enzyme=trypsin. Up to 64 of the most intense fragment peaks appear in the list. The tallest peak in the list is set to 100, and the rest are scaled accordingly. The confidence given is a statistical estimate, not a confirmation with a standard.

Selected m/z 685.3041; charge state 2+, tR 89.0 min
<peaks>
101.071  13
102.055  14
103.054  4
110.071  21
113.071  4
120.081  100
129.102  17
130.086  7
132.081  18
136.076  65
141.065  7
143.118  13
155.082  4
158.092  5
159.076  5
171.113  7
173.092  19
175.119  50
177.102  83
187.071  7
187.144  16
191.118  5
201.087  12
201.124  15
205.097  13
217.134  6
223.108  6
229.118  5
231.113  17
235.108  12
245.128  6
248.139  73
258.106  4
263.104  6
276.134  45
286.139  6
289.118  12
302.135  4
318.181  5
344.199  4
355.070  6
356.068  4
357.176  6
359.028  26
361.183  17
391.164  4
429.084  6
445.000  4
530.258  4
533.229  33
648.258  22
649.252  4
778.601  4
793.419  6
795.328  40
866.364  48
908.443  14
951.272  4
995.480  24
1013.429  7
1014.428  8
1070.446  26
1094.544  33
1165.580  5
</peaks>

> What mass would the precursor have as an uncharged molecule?
Mass (neutral) 1368.594 Da, computed as (m/z − 1.00728) × 2.

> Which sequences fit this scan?
ADLGFAFDGDADR, 0.99

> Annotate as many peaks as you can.
175.119,y1+
361.183,y3+
533.229,y5+
648.258,y6+
795.328,y7+
866.364,y8+
1013.429,y9+
1070.446,y10+
187.071,b2+
357.176,b4+
158.092,y1-NH3+
159.076,a2+
276.134,int(GFA)
286.139,int(DLG)
318.181,int(LGF)
120.081,imm F
1014.428,y9+ iso1

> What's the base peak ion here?
m/z 120.081 represents imm F, namely the immonium ion of phenylalanine.